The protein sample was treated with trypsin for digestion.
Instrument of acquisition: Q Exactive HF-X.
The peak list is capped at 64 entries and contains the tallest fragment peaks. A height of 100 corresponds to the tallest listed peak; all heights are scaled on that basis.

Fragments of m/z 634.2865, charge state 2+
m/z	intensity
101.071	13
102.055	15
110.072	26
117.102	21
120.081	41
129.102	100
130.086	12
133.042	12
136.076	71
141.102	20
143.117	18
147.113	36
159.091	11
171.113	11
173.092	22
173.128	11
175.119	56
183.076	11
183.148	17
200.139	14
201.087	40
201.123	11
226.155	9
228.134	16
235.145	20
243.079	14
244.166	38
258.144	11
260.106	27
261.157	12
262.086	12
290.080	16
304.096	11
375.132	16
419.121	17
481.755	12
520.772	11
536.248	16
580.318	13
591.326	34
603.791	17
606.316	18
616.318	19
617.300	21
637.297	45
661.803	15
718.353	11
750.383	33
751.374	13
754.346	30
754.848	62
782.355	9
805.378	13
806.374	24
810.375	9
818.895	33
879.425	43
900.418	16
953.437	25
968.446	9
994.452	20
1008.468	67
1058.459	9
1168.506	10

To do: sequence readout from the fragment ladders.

With a charge of 2+, the precursor at m/z 634.2865 amounts to 1266.558 Da as a neutral molecule.

y series, C-terminal residue first, counted from water plus a proton (19.018):
y1 175.119: +156.101 = R
y? 536.248: +361.129 = a gap of unknown composition
y? 637.297: +101.049 = T
y? 750.383: +113.086 = L/I
y? 879.425: +129.042 = E
y? 1008.468: +129.043 = E
y? 1168.506: +160.038 = C(+57.02)
MH+ exceeds the last y ion by 99.06, corresponding to V

These singly charged ions give only part of the sequence: VC(cam)EELT<361.129>R. Read L as L or I.

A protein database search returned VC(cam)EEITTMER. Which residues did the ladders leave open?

Gap 361.129 -> TME (361.131)
Its calculated mass is 1266.558 Da, and the precursor gives 1266.558.

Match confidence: 0.99
Peak annotations: immonium E = 102.055; immonium C(cam) = 133.042; y1 = 175.119; b2 = 260.106; internal C(cam)EE = 419.121; y4 = 536.248; y5 = 637.297; y6 = 750.383; y7 = 879.425; y8 = 1008.468; y9 = 1168.506